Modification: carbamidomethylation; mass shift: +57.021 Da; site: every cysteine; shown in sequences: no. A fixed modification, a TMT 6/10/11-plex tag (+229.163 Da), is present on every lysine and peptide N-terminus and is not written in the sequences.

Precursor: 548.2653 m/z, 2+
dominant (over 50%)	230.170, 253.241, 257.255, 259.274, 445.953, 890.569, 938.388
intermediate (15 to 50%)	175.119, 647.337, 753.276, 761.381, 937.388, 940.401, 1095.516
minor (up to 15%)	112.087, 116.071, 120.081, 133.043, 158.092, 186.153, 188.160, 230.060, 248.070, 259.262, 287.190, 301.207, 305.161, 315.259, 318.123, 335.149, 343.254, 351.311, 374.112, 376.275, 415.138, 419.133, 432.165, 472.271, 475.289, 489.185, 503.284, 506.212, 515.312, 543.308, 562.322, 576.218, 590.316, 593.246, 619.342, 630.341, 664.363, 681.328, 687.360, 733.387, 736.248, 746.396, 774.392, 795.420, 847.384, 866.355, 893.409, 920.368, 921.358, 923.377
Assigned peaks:
112.087: imm R-NH3
133.043: imm C(cam)
158.092: y_1-NH3
175.119: y_1
230.170: intact tag
315.259: a_1
318.123: y_2-NH3
335.149: y_2
343.254: b_1
419.133: int. CSGN
432.165: y_3-NH3
475.289: a_2
489.185: y_4-NH3
503.284: b_2
506.212: y_4
562.322: a_3
576.218: y_5-NH3
590.316: b_3
593.246: y_5
619.342: a_4
647.337: b_4
733.387: a_5
736.248: y_6-NH3
753.276: y_6
761.381: b_5
1095.516: precursor
Best match: LCSGNCR
Probability correct: 0.99
Mods: only the fixed ones | Molecular formula: C39[13C]4H75N14[15N]O14S2 | Calculated mass: 1094.5164 Da | Mass error: -0.3 ppm | Backbone bonds with an ion: 6 of 6 | Protein match: SCO-spondin (MGAL_10B040589, A0A8B6DPQ0) | Position in protein: 905-911 | Organism: Mytilus galloprovincialis | Measured neutral mass: 1094.516 Da

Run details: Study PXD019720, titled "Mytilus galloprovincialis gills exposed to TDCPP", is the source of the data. The biological material was derived from Mytilus galloprovincialis. Mediterranean mussels were exposed for 7 and 28 days to seawater (control), an acetone solvent control, or 10 µg/L of the flame retardant TDCPP, and their gill proteomes were compared. Gill protein pools from the six treatments were labelled with TMT 6-plex, with one pool per treatment in each of three multiplexed experiments. Each experiment was split into eight high-pH reversed-phase fractions. Sample details: run type: fraction series; material: gills; mixed conditions: control, solvent control (acetone) and TDCPP 10 µg/L at 7 and 28 days; extract: high pH reversed-phase peptide fraction; fraction: fraction 5. Protease: trypsin. Which instrument? LTQ Orbitrap Elite.